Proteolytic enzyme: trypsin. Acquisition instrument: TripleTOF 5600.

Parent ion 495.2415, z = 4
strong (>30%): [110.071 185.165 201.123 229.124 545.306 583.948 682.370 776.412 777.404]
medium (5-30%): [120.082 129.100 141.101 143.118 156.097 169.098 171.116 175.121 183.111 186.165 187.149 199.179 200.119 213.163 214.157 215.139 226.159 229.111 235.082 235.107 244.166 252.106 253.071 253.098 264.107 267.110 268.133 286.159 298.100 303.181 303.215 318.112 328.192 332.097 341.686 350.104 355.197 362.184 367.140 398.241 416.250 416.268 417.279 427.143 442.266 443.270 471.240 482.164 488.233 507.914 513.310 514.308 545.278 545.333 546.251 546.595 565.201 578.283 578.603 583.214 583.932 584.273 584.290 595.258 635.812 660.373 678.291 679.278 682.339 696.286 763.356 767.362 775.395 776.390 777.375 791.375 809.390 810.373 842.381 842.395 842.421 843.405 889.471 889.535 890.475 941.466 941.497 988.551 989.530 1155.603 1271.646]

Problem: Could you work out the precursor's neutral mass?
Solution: 1976.937 Da, i.e. (m/z − 1.00728) × 4.

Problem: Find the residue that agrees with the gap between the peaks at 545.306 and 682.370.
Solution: Delta = 137.064; match: histidine (H) (residue mass 137.059).

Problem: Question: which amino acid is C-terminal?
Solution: Arginine, written R.

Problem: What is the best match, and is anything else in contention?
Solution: DLLDNHDTIVC(cam)HEIQR
Confidence: firm

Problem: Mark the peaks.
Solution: a(2) 201.123; y(14)^3 583.948; y(5) 682.370; H immonium 110.071; y(4) 545.306; b(2) 229.124; y(14)^3 M+1 584.273; y(14)^3 M+1 584.290; y(13)^3 546.251; y(1) 175.121; y(5)^2 341.686; y(12)^3 507.914; y(9)^2 578.283; y(7) 941.466; y(13)^3 M+1 546.595; y(2) 303.181; int(C(cam)HE) 427.143; y(6) 842.395; y(2)-NH3 286.159; int(DNH) 367.140; y(10)^2 635.812; y(3) 416.268; y(7)^2 471.240; y(9) 1155.603; y(13)-NH3^2 810.373; y(3)-NH3^2 200.119; int(DNHD) 482.164
Another precursor seems to contribute: VLDFAPTPK [z=2] - b(2) 213.163; y(2) 244.166; b(3) 328.192; y(4) 442.266; y(5) 513.310; y(6) 660.373; y(7) 775.395